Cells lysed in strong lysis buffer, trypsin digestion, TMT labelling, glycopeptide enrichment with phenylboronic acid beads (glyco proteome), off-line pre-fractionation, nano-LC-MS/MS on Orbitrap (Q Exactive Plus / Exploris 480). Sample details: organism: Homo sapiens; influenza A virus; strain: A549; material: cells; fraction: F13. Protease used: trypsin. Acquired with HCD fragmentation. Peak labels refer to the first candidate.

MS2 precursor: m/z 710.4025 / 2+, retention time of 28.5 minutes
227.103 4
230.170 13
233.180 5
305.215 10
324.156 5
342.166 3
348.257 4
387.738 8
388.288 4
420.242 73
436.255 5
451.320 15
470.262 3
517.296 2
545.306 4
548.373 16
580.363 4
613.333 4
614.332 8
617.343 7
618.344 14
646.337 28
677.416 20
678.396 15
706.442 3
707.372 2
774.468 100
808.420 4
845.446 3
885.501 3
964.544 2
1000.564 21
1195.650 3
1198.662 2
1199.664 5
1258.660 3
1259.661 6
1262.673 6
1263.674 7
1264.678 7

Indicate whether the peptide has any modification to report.
Yes, modified as follows: a TMTpro tag on the N-terminus and a TMTpro tag on K7.

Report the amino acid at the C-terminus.
Lysine [K].

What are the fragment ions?
451.32 → y1
580.36 → y2
677.42 → y3
774.47 → y4
387.74 → y4++
1000.56 → y6
420.24 → b1
517.30 → b2
646.34 → b3
885.50 → y5-H2O
618.34 → a3
227.10 → internal-PE
324.16 → internal-PEP
305.22 → intact tag

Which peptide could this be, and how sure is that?
[TMTpro]-DPEPPEK[TMTpro]
Conf.: 0.99
Alternative assignments: none

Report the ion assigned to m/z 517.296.
The ion observed at m/z 517.296 is b2. It represents the first 2 residues (DP), charge 1+.

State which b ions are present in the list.
b1, b2 and b3.